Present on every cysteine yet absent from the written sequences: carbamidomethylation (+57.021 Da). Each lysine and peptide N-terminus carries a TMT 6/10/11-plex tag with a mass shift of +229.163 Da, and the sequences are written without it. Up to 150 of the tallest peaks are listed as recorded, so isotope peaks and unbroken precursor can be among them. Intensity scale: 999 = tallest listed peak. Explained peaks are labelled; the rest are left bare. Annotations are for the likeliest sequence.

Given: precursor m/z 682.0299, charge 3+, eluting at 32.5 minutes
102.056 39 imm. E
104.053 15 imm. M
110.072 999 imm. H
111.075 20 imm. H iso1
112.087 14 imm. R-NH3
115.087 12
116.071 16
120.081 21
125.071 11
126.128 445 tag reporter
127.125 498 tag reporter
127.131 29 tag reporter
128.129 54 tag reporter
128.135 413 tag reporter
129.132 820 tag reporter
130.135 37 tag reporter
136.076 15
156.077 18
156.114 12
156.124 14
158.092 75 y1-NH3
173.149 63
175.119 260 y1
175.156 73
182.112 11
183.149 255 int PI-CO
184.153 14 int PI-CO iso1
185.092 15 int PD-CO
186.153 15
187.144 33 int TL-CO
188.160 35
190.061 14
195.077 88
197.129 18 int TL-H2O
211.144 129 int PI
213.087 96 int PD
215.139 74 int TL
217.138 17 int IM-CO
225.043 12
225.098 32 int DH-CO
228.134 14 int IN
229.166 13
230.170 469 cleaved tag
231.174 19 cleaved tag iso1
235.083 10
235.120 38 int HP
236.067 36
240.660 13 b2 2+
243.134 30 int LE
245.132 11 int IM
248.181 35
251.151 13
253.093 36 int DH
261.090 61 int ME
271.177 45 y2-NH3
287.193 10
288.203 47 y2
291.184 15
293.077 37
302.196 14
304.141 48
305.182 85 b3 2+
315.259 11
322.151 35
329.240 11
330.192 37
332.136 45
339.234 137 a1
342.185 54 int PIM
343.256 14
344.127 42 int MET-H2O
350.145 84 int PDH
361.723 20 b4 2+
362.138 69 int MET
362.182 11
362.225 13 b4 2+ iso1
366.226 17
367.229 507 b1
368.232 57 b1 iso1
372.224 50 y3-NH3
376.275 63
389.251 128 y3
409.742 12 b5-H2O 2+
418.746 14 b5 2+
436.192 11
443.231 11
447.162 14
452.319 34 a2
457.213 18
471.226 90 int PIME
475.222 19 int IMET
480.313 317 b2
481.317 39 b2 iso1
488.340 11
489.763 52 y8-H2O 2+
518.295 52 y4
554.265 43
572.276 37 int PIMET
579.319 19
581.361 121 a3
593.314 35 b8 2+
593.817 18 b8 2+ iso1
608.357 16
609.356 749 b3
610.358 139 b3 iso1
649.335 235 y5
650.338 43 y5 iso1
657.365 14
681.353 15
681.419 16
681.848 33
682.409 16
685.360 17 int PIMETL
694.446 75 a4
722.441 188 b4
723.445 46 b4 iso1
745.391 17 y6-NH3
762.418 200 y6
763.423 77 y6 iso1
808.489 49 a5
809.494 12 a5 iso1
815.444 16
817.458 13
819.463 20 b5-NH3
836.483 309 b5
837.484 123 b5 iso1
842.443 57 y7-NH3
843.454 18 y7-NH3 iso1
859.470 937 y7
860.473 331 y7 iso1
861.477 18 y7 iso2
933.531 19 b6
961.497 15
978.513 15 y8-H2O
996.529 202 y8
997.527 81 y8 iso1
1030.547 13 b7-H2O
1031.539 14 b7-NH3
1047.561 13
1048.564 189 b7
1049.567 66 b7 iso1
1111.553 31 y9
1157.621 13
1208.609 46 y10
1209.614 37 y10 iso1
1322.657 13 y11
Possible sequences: {"HLEINPDHPIMETLR": "near certain"}
Molecular formula: C87[13C]4H147N24[15N]O26S
Precursor mass error: -4.7 ppm
Share of listed intensity explained: 91%
Protein's organism: Danio rerio
Precursor neutral mass: 2043.068 Da

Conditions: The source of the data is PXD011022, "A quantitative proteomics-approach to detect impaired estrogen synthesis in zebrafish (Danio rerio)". The origin of the sample is Danio rerio. Sample conditions: material: testis; time: 21 days exposure. Digestion of the proteins employed trypsin. Tandem mass spectra were obtained on Q Exactive.